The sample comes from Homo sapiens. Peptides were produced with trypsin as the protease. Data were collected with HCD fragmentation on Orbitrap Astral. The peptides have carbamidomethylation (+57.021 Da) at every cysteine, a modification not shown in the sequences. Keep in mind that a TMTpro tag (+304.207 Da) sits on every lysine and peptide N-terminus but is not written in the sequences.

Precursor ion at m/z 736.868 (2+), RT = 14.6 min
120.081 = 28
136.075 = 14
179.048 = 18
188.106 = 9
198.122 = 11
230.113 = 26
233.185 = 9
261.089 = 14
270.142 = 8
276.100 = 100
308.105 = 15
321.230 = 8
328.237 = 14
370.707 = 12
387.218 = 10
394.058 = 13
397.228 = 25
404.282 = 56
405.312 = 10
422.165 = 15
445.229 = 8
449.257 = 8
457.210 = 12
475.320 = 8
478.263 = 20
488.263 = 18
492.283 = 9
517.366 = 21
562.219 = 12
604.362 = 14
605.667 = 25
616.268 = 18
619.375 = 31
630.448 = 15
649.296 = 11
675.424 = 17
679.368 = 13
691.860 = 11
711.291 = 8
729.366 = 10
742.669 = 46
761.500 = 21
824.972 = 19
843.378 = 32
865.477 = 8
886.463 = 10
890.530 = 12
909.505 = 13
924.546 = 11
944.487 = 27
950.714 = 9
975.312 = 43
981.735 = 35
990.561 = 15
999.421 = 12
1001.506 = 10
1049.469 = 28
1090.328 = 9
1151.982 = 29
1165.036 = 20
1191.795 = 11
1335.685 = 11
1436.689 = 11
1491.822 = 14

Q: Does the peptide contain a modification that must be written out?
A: None.

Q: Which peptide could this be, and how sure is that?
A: VLIMEFCPC - 99%

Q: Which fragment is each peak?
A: 120.081 [imm. F], 179.048 [y1], 276.100 [y2], 404.282 [b1], 517.366 [b2], 630.448 [b3], 890.530 [b5]